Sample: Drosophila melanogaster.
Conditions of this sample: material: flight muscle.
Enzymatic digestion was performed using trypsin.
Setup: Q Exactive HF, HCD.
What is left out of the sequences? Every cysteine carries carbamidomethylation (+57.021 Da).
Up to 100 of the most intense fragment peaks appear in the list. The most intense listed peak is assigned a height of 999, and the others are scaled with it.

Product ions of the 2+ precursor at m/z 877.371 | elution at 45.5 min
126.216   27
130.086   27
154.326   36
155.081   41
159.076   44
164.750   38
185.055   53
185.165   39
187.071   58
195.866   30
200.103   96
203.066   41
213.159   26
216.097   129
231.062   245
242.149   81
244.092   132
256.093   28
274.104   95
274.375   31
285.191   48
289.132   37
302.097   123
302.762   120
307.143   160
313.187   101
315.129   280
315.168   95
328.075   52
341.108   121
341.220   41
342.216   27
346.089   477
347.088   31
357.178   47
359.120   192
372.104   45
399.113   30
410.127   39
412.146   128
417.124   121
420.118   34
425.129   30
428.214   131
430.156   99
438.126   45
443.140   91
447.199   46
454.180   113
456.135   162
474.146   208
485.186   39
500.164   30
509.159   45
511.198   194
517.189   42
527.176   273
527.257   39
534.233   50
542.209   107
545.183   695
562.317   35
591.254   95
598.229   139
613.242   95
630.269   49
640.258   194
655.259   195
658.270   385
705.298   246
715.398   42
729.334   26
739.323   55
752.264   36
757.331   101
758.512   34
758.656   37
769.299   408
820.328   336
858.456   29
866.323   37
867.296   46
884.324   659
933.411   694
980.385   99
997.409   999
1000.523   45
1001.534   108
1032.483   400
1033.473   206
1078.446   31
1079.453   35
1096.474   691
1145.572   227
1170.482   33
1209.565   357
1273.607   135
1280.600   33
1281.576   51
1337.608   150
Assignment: DDDAGALVIDNGSGM[Oxidation]CK
Certainty: firm, 99%
Matched intensity: 78%
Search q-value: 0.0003
Species: Drosophila melanogaster
Residues the ladder does not order: C16-K17
Ion assignments:
130.086	y(1)-NH3
159.076	int DA-CO
185.165	int LV-CO
187.071	int DA
200.103	int AGA
203.066	a(2)
213.159	int LV
231.062	b(2)
242.149	int GAL
244.092	int DAG
289.132	y(2)-H2O
302.097	int DDA
307.143	y(2)
313.187	int AGAL
315.129	int DAGA
328.075	b(3)-H2O
341.220	int GALV
346.089	b(3)
359.120	int DDAG
399.113	b(4)-H2O
417.124	b(4)
447.199	y(4)-CH4SO
454.180	y(3)
456.135	b(5)-H2O
474.146	b(5)
511.198	y(4)
517.189	a(6)
527.176	b(6)-H2O
534.233	y(5)-CH4SO
545.183	b(6)
591.254	y(6)-CH4SO
598.229	y(5)
630.269	a(7)
640.258	b(7)-H2O
655.259	y(6)
658.270	b(7)
705.298	y(7)-CH4SO
739.323	b(8)-H2O
752.264	y(7)-NH3
757.331	b(8)
769.299	y(7)
820.328	y(8)-CH4SO
866.323	y(8)-H2O
867.296	y(8)-NH3
884.324	y(8)
933.411	y(9)-CH4SO
980.385	y(9)-NH3
997.409	y(9)
1032.483	y(10)-CH4SO
1079.453	y(10)-NH3
1096.474	y(10)
1209.565	y(11)
1280.600	y(12)
1337.608	y(13)